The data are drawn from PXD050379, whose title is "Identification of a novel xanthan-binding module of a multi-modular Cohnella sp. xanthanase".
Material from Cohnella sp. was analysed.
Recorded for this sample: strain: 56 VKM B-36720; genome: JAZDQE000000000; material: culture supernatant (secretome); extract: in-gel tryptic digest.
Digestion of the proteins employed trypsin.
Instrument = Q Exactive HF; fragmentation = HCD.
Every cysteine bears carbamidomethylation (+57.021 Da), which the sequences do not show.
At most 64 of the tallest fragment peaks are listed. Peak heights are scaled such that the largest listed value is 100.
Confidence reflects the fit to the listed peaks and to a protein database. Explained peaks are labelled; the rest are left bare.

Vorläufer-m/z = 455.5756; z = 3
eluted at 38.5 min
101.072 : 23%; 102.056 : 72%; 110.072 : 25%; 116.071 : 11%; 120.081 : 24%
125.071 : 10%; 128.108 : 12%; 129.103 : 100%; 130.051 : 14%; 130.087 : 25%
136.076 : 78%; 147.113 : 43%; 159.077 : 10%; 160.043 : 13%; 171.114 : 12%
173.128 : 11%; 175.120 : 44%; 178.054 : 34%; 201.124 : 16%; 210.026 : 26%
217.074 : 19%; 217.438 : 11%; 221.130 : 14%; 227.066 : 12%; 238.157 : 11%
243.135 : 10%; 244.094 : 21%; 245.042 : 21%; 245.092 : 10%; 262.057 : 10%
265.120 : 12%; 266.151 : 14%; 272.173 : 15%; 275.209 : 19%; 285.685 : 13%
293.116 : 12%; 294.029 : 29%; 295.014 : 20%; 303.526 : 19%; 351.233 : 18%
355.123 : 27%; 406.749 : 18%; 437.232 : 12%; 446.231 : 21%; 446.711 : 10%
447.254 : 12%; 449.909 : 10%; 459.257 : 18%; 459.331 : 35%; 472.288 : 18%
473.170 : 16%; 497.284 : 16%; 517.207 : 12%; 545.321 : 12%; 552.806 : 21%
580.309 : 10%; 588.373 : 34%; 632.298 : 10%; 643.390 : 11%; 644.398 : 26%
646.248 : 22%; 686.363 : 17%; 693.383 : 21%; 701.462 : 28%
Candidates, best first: no reliable match